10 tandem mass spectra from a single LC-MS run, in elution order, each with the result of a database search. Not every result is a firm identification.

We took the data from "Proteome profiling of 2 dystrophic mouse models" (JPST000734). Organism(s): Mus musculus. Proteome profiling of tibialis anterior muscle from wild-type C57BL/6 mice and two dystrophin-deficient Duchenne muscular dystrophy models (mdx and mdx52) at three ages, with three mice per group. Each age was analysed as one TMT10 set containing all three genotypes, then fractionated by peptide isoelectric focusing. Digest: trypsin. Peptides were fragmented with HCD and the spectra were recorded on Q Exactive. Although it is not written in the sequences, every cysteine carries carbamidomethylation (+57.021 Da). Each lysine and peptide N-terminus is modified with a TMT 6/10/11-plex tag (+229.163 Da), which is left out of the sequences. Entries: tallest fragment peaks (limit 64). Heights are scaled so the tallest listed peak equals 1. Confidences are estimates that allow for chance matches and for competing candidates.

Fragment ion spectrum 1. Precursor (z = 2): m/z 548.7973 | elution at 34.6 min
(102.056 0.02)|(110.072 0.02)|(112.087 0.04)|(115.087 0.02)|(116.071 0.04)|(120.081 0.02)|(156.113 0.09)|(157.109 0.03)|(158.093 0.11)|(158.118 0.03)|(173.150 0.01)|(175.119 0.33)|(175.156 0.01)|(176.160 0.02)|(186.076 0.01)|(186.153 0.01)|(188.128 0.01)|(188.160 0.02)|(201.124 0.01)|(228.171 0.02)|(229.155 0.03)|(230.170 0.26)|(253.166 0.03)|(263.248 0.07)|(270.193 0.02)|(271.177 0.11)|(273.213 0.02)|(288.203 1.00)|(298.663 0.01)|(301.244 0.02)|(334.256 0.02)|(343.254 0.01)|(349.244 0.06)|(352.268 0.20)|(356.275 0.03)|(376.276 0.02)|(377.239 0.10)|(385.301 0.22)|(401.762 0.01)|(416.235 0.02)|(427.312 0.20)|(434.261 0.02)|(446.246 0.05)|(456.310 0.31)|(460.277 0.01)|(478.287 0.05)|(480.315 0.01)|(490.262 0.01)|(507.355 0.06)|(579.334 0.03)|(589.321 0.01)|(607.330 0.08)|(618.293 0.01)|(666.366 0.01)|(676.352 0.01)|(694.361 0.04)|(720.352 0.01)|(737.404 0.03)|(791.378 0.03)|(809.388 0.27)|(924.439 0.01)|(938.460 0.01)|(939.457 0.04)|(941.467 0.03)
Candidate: FTESDLR 90%
Peak annotations: 102.056 (imm. E); 112.087 (imm. R-17); 120.081 (imm. F); 157.109 (y1-18); 158.093 (y1-17); 175.119 (y1); 230.170 (intact tag); 270.193 (y2-18); 271.177 (y2-17); 288.203 (y2); 349.244 (a1); 377.239 (b1); 460.277 (b2-18); 478.287 (b2); 490.262 (y4); 579.334 (a3); 589.321 (b3-18); 607.330 (b3); 666.366 (a4); 676.352 (b4-18); 694.361 (b4); 720.352 (y6); 791.378 (b5-18); 809.388 (b5)

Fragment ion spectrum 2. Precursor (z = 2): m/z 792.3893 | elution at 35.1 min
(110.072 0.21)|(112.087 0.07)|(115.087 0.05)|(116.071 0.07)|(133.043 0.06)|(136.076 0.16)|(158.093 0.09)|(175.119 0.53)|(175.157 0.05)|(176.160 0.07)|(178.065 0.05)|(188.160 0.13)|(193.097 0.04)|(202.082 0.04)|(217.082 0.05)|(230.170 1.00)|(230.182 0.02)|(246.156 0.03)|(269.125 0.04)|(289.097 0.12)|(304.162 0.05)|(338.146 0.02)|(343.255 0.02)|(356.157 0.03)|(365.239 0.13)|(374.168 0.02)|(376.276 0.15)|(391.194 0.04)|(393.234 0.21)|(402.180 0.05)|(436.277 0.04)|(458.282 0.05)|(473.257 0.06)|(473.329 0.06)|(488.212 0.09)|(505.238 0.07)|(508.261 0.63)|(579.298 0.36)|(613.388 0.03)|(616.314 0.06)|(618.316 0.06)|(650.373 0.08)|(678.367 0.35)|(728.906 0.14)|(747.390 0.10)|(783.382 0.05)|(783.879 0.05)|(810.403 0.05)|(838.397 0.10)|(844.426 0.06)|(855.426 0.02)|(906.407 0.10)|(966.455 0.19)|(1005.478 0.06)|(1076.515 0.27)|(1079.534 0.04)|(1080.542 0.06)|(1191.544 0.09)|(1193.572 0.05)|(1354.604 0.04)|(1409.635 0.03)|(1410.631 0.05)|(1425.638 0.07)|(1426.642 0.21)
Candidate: YDAVCQINSER 99%
Peak annotations: 112.087 (imm. R-17); 133.043 (imm. C(cam)); 136.076 (imm. Y); 158.093 (y1-17); 175.119 (y1); 202.082 (internal-NS); 217.082 (internal-SE); 230.170 (intact tag); 289.097 (internal-CQ); 304.162 (y2); 365.239 (a1); 374.168 (y3-17); 391.194 (y3); 393.234 (b1); 402.180 (internal-CQI); 488.212 (y4-17); 505.238 (y4); 508.261 (b2); 579.298 (b3); 618.316 (y5); 650.373 (a4); 678.367 (b4); 783.382 (precursor-18^2); 783.879 (precursor-17^2); 810.403 (a5); 838.397 (b5); 906.407 (y7); 966.455 (b6); 1005.478 (y8); 1076.515 (y9); 1079.534 (b7); 1191.544 (y10); 1193.572 (b8)

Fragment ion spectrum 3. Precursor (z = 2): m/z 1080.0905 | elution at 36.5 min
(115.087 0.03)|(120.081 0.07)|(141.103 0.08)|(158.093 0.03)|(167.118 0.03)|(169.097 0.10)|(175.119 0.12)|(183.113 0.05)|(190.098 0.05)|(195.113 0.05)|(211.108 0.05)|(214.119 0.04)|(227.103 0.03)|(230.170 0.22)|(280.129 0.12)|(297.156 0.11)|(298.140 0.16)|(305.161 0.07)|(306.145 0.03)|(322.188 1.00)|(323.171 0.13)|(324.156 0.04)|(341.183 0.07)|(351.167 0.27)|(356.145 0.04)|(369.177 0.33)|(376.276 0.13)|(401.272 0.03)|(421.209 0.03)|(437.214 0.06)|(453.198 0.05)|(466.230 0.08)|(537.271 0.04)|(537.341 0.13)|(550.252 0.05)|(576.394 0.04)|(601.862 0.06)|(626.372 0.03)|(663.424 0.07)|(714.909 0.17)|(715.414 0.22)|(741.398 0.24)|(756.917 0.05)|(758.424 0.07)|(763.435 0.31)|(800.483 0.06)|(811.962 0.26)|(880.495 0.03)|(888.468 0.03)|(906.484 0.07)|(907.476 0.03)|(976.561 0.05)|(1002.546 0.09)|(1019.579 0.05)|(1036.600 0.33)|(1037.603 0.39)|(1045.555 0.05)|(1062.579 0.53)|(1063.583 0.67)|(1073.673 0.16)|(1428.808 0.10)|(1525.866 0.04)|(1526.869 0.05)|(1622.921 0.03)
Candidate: unknown

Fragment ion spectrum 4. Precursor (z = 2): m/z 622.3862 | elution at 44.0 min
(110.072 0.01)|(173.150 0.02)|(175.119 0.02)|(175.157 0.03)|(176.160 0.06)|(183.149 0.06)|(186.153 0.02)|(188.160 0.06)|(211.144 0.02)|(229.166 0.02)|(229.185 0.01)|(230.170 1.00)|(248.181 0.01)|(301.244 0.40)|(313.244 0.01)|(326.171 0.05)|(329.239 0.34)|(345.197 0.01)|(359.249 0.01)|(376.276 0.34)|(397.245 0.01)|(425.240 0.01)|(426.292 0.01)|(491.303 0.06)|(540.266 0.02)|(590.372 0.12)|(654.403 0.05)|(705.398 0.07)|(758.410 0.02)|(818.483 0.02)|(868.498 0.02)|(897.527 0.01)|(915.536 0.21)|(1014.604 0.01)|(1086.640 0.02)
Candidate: unknown

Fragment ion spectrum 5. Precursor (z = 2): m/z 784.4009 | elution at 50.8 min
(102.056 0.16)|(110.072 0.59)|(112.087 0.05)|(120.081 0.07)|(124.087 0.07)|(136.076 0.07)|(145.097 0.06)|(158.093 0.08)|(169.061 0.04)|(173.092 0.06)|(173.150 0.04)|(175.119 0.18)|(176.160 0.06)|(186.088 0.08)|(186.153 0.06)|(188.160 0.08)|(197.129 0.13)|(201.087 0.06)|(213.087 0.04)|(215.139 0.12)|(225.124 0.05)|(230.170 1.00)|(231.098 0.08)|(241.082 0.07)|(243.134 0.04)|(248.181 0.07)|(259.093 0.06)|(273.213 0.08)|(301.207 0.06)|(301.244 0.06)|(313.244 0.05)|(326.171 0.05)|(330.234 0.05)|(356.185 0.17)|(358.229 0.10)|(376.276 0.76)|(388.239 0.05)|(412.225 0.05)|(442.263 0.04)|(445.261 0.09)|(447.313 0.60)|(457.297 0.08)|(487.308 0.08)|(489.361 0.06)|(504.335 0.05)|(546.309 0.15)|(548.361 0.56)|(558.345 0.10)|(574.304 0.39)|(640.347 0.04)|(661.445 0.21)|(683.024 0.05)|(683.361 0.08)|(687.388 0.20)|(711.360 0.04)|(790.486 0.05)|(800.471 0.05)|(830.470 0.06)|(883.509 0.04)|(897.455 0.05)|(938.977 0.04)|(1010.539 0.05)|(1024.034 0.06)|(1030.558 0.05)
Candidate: unknown

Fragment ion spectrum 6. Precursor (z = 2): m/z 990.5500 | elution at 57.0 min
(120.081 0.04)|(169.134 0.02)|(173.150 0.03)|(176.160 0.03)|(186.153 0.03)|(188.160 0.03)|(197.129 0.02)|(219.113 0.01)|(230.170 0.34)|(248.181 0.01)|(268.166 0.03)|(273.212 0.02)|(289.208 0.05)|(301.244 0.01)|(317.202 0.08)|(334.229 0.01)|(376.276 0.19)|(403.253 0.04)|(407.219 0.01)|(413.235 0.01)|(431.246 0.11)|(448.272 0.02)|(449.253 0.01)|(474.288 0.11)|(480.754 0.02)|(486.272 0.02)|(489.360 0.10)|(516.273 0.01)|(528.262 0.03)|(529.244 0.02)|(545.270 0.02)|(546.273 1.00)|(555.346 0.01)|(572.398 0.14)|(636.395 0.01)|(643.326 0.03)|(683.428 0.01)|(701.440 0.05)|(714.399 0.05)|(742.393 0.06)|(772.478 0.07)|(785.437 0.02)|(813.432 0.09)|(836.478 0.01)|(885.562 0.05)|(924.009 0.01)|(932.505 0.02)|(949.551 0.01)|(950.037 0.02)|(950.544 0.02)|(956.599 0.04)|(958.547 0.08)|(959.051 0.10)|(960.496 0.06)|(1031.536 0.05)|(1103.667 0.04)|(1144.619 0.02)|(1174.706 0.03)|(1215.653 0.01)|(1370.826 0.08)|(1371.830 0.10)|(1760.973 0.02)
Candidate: SNDPVAFALAEM(+15.99)LK 99%
Peak annotations: 120.081 (imm. F); 169.134 (internal-PV-28); 197.129 (internal-PV); 219.113 (internal-AF); 230.170 (intact tag); 268.166 (internal-PVA); 289.208 (a1); 317.202 (b1); 376.276 (y1); 403.253 (a2); 413.235 (b2-18); 431.246 (b2); 486.272 (internal-PVAFA); 489.360 (y2); 528.262 (b3-18); 529.244 (b3-17); 546.273 (b3); 572.398 (y3-64); 636.395 (y3); 643.326 (b4); 701.440 (y4-64); 714.399 (a5); 742.393 (b5); 772.478 (y5-64); 785.437 (a6); 813.432 (b6); 836.478 (y5); 885.562 (y6-64); 932.505 (a7); 949.551 (y6); 956.599 (y7-64); 958.547 (precursor-64^2); 959.051 (precursor-64^2 13C); 960.496 (b7); 1031.536 (b8); 1103.667 (y8-64); 1144.619 (b9); 1174.706 (y9-64); 1215.653 (b10); 1370.826 (y11-64); 1371.830 (y11-64 13C)

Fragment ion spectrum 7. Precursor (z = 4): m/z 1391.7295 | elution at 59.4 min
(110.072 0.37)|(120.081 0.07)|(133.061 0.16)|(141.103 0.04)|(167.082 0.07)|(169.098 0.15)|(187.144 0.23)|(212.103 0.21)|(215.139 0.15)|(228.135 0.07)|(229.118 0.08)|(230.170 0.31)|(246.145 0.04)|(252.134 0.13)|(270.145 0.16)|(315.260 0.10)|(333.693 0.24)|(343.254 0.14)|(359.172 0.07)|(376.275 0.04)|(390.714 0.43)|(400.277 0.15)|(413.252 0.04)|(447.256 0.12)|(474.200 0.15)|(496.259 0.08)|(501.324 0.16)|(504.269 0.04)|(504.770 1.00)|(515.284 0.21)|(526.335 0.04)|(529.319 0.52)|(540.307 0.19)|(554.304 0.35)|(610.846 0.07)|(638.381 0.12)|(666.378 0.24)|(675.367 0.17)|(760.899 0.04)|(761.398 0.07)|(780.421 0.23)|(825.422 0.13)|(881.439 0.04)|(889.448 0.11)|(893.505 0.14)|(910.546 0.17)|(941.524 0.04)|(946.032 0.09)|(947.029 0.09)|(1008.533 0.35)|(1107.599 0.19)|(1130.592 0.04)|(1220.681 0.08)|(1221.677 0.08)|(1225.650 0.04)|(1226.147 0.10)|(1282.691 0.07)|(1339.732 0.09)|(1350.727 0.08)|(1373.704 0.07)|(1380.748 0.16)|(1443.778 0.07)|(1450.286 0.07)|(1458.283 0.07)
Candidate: none found

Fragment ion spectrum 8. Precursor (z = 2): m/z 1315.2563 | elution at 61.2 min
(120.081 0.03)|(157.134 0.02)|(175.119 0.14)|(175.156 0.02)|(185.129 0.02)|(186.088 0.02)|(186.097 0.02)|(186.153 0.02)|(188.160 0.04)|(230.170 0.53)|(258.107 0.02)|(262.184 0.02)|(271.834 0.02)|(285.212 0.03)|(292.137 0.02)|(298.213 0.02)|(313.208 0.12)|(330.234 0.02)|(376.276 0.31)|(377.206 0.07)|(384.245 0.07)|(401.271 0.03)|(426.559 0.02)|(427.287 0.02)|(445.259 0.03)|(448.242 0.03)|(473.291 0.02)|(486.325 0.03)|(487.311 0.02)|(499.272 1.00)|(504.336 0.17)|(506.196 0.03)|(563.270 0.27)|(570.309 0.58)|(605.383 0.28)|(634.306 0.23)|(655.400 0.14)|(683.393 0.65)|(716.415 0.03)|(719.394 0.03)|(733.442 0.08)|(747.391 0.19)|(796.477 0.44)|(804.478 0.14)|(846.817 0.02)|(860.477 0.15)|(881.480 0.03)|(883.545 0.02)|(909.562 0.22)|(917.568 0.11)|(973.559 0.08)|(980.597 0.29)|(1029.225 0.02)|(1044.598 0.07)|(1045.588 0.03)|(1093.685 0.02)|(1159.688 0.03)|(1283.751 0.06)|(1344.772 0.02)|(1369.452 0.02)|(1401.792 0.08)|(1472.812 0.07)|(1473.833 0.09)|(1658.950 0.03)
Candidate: M(+15.99)ADAIILAIAGGQELLAQTQK 99%
Peak annotations: 186.088 (internal-AGG); 230.170 (intact tag); 258.107 (internal-ADA); 298.213 (internal-AII); 376.276 (y1); 377.206 (b1); 384.245 (b2-64); 448.242 (b2); 486.325 (y2-18); 487.311 (y2-17); 499.272 (b3-64); 504.336 (y2); 563.270 (b3); 570.309 (b4-64); 605.383 (y3); 634.306 (b4); 683.393 (b5-64); 716.415 (y4-17); 719.394 (a5); 733.442 (y4); 747.391 (b5); 796.477 (b6-64); 804.478 (y5); 860.477 (b6); 909.562 (b7-64); 917.568 (y6); 973.559 (b7); 980.597 (b8-64); 1044.598 (b8); 1093.685 (b9-64); 1159.688 (y8); 1344.772 (y10); 1401.792 (y11)

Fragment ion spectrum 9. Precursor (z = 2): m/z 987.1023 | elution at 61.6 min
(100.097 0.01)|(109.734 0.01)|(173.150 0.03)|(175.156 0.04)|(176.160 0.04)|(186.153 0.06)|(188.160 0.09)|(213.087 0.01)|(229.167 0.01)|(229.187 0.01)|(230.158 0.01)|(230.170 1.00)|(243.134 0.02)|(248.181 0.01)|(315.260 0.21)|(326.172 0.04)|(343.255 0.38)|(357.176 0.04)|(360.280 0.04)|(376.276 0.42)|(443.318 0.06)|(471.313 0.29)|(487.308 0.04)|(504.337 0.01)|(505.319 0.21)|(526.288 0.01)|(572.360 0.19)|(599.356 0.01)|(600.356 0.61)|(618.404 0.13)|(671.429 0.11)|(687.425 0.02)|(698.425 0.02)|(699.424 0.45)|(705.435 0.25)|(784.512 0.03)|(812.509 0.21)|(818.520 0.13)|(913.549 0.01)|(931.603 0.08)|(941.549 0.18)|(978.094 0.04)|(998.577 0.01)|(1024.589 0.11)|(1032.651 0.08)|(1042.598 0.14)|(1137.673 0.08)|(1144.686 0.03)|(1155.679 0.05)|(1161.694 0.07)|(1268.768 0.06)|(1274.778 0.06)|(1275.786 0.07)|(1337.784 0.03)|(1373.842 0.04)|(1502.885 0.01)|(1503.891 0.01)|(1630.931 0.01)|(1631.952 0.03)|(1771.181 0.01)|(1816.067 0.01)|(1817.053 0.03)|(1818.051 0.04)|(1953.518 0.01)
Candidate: LQEVIETLLSLEK 99%
Peak annotations: 230.170 (intact tag); 243.134 (internal-IE); 315.260 (a1); 343.255 (b1); 357.176 (internal-QEV); 376.276 (y1); 443.318 (a2); 471.313 (b2); 487.308 (y2-18); 505.319 (y2); 572.360 (a3); 600.356 (b3); 618.404 (y3); 671.429 (a4); 687.425 (y10^2); 699.424 (b4); 705.435 (y4); 784.512 (a5); 812.509 (b5); 818.520 (y5); 931.603 (y6); 941.549 (b6); 978.094 (precursor-18^2); 1024.589 (b7-18); 1032.651 (y7); 1042.598 (b7); 1137.673 (b8-18); 1155.679 (b8); 1161.694 (y8); 1268.768 (b9); 1274.778 (y9); 1275.786 (y9 13C); 1337.784 (b10-18); 1373.842 (y10); 1502.885 (y11); 1503.891 (y11 13C)

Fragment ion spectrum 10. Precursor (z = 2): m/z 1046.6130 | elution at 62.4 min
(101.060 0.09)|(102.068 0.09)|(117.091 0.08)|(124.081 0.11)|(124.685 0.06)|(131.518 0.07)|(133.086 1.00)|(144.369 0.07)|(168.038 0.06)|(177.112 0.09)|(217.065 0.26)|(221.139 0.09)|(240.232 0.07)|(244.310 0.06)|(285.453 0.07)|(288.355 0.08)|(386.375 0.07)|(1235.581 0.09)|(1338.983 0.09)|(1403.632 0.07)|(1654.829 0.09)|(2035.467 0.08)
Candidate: unidentified